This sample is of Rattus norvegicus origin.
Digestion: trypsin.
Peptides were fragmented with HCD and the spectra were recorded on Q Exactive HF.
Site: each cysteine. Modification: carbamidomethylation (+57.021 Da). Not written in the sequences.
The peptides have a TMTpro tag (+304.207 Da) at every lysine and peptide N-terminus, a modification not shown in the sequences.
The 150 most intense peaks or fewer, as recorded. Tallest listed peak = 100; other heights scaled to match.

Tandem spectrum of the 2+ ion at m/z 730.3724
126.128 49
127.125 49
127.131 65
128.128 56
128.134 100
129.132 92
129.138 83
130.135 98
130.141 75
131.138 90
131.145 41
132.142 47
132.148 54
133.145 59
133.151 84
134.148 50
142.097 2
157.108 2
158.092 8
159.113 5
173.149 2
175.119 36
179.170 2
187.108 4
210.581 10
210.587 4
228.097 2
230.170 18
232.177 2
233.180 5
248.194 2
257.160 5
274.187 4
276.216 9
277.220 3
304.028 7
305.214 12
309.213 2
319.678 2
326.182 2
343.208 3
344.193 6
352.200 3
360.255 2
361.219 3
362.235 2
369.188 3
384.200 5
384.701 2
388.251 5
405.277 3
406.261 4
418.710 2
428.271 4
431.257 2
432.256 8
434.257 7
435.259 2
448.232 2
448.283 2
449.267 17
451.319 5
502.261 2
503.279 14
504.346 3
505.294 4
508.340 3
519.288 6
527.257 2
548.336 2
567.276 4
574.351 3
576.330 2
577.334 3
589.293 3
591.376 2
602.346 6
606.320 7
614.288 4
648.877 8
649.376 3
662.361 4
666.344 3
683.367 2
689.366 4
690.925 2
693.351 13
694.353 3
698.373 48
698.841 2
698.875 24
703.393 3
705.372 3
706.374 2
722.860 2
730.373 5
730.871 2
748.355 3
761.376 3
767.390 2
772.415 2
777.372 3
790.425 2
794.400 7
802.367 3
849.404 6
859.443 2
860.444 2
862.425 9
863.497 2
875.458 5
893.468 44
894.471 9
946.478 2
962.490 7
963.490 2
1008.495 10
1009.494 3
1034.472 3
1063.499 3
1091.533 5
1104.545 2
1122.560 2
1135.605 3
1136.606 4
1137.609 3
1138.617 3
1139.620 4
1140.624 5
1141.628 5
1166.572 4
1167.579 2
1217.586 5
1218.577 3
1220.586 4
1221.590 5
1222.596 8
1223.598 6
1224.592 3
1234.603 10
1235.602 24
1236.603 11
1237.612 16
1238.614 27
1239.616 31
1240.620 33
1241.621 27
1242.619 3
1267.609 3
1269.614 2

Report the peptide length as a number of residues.
It has 11 residues.

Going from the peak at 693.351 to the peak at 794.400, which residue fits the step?
Gap of 101.049 observed, consistent with residue mass 101.048 for threonine (T).

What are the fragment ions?
175.119 y1 +R
274.187 y2 +V
361.219 y3 +S
432.256 y4 +A
519.288 y5 +S
606.320 y6 +S
693.351 y7 +S
794.400 y8 +T
893.468 y9 +V
1008.495 y10 +D
567.276 b2 +M(ox)D
666.344 b3 +V
767.390 b4 +T
157.108 y1-H2O
158.092 y1-NH3
257.160 y2-NH3
343.208 y3-H2O
344.193 y3-NH3
502.261 y5-NH3
589.293 y6-NH3
777.372 y8-NH3
875.458 y9-H2O
503.279 b2-CH4SO
602.346 b3-CH4SO
703.393 b4-CH4SO
790.425 b5-CH4SO
1122.560 b9-CH4SO
1267.609 b10-H2O
698.373 p-CH4SO(2+)
730.373 p(2+)
305.214 whole tag
126.128 tag reporter
127.125 tag reporter
127.131 tag reporter
128.128 tag reporter
128.134 tag reporter
129.132 tag reporter
129.138 tag reporter
130.135 tag reporter
130.141 tag reporter
131.138 tag reporter
131.145 tag reporter
132.142 tag reporter
132.148 tag reporter
133.145 tag reporter
133.151 tag reporter
134.148 tag reporter
694.353 y7 iso1
698.875 p-CH4SO(2+) iso1
730.871 p(2+) iso1
894.471 y9 iso1
1009.494 y10 iso1

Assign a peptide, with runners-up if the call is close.
1) M(ox)DVTSSSASVR - 99%

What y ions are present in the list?
y1, y2, y3, y4, y5, y6, y7, y8, y9 and y10.

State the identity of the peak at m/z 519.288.
m/z 519.288 = y5; the last 5 residues (SASVR), charge 1+.

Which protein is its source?
Aldo-keto reductase family 7 member A3 (Akr7a3, P38918), residues 19 to 29.